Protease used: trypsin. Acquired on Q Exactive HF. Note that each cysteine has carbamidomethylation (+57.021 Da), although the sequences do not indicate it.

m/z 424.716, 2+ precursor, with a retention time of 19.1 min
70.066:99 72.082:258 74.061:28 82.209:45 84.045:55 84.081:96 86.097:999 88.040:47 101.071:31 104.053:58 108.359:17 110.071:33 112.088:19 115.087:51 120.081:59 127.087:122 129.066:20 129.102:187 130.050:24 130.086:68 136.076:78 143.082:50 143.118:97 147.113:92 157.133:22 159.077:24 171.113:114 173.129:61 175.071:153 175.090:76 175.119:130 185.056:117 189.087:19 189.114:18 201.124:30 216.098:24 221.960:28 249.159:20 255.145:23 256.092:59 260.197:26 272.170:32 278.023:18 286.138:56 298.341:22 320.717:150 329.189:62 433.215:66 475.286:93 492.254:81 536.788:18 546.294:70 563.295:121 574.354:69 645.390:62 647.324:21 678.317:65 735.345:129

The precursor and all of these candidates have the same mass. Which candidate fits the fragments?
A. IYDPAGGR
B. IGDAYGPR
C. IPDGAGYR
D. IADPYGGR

IGDAYGPR, listed as B.

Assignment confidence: very high
Peak annotations: 86.10 = L/I immonium, 175.12 = y1+, 735.35 = y7+, 563.30 = y5+, 171.11 = b2+, 70.07 = P immonium, 143.12 = a2+, 492.25 = y4+, 136.08 = Y immonium, 678.32 = y6+, 329.19 = y3+, 286.14 = b3+, 88.04 = D immonium, 272.17 = y2+, 255.15 = y2-NH3+, 112.09 = R-NH3 immonium